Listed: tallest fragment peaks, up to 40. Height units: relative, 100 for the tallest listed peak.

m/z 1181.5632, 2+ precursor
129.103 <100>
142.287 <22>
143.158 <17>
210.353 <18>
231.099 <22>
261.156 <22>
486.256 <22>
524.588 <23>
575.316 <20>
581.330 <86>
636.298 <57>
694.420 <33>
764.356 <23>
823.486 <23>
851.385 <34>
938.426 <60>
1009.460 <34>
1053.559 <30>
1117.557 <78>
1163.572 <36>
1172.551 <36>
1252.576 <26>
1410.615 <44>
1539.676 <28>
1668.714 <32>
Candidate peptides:
* [Gln->pyro-Glu]-QLIKDIEEGTNEASSQSSSNNK, probable
Modified residues: cyclisation to pyroglutamate on the N-terminus; Monoisotopic mass: 2361.0932 Da; Mass error: +7.9 ppm; Organism: Saccharomyces cerevisiae; Precursor neutral mass: 2361.112 Da
What each peak is: y1-18 = 129.103, y2 = 261.156, KDIE internal = 486.256, b5 = 581.330, y6 = 636.298, b6 = 694.420, y7 = 764.356, y8 = 851.385, y9 = 938.426, y10 = 1009.460, precursor-18^2 = 1172.551, y14 = 1410.615, y15 = 1539.676, y16 = 1668.714

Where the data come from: Organism(s): Saccharomyces cerevisiae. Experimental condition: material: mitochondria; genotype: fmp40 deletion; method: Orbitrap Exploris 480, DDA positive mode. Digest: trypsin. The technique used to fragment the peptides was HCD.